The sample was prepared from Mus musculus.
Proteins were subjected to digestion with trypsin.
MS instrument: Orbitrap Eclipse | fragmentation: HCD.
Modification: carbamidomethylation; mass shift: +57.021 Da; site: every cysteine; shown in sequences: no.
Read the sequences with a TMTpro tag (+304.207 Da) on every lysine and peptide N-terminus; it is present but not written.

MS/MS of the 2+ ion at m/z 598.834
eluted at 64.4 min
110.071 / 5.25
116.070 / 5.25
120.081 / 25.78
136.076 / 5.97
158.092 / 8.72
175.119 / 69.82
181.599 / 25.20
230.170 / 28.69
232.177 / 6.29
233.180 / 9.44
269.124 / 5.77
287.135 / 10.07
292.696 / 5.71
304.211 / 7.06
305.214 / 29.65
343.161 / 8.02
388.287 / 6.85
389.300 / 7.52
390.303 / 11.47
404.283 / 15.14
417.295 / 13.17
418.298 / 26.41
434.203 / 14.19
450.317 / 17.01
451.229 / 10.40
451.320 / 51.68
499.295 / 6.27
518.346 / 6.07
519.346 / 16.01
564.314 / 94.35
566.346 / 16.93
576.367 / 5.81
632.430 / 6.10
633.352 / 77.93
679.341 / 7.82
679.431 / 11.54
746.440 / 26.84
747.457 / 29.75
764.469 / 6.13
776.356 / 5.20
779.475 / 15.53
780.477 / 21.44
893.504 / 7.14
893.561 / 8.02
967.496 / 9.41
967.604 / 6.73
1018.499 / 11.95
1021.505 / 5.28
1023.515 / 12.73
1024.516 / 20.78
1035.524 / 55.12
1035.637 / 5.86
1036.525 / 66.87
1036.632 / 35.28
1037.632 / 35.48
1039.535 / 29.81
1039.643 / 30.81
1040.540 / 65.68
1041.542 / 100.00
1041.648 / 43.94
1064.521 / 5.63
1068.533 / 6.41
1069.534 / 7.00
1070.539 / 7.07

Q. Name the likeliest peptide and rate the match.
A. VNDIFER
Reliability: almost certain, 99%
Also possible: none found

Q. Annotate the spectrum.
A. 120.081 (imm F) | 158.092 (y1-NH3) | 175.119 (y1) | 287.135 (y2-NH3) | 305.214 (whole tag) | 343.161 (int NDI) | 404.283 (b1) | 434.203 (y3-NH3) | 451.229 (y3) | 564.314 (y4) | 633.352 (b3) | 679.341 (y5) | 746.440 (b4) | 776.356 (y6-NH3) | 893.504 (b5)

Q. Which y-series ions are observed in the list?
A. y1, y3, y4 and y5.

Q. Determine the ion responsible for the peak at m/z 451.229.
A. The peak at m/z 451.229 belongs to y3, i.e. the last 3 residues (FER), charge 1+.